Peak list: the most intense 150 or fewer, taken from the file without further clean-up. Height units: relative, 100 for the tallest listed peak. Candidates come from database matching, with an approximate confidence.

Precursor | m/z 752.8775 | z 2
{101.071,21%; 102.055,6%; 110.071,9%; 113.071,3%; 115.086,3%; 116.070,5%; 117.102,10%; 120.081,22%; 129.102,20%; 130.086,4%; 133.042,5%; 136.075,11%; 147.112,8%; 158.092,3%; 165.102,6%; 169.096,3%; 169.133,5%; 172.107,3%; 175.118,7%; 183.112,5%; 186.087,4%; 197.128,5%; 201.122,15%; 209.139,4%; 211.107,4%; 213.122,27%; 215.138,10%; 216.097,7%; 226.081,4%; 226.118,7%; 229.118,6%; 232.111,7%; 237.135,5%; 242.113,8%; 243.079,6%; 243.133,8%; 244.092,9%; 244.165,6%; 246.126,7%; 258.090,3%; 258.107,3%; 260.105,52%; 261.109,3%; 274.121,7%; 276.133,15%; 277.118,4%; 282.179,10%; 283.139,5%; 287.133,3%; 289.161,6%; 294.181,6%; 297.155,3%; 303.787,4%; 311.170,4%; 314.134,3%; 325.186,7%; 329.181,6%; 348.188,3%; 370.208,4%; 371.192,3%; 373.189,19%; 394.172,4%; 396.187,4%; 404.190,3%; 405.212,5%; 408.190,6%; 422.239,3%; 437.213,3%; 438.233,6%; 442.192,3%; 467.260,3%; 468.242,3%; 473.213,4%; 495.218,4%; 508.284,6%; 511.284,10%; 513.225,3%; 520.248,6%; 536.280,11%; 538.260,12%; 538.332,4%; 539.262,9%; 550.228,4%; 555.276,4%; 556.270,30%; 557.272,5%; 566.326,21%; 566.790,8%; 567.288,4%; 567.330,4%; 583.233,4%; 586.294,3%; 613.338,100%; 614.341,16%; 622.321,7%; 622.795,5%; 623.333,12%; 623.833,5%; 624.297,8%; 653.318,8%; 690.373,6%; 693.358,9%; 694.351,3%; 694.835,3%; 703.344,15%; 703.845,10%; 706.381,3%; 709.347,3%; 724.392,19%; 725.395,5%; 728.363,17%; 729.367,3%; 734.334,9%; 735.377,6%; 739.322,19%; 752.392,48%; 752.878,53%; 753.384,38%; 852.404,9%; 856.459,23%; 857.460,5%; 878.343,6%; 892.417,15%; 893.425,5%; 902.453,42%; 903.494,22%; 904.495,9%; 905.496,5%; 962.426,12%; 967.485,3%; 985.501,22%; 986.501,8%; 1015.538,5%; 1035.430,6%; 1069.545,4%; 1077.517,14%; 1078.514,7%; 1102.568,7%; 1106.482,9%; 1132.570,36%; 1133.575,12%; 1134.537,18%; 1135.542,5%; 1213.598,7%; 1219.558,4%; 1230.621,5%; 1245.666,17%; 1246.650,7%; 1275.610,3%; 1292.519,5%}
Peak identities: y1 +R (175.118), y3 +GG (289.161), y6 +PNL (613.338), y7 +D (728.363), y8 +K (856.459), y9 +E (985.501), y10 +F (1132.570), y10++ (566.790), y11++ +I (623.333), y12++ +C[Carbamidomethyl] (703.344), b2 +VC[Carbamidomethyl] (260.105), b3 +I (373.189), b7 (892.417), y1-NH3 (158.092), y9-H2O (967.485), y12-NH3++ (694.835), a2 (232.111), precursor++ (752.878), int(PNL) (325.186), int(FEK) (405.212), int(C[Carbamidomethyl]IFE) (550.228), imm E (102.055), imm F (120.081), imm C(cam) (133.042), b2 13C (261.109), y10++ 13C (567.288), y6 13C (614.341), y11++ 13C (623.833), y12++ 13C (703.845), y7 13C (729.367), precursor++ 13C (753.384), y8 13C (857.460), b7 13C (893.425), y9 13C (986.501), y10 13C (1133.575)
Proposed sequence: VC[Carbamidomethyl]IFEKDPNLGGR
Match probability: 99%
Chemical formula: C65H105N19O20S
Monoisotopic mass: 1503.7504 Da
Error: -6.6 ppm
Intensity explained: 38%
Bonds covered: 9 of 12
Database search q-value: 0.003
Source protein: Amine oxidase (LOC116296883, A0A6P8HWT9)
Residues: 116-128
Precursor neutral mass: 1503.740 Da
Stretches of unproven order: P8-L10

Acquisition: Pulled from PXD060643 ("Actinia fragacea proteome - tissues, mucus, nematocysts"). Sample origin: Actinia fragacea. Sample details: extract: SDT buffer protein extract, trypsin digest. The protease here was trypsin. Mass spectrometer: Q Exactive HF. Fragmentation method: HCD.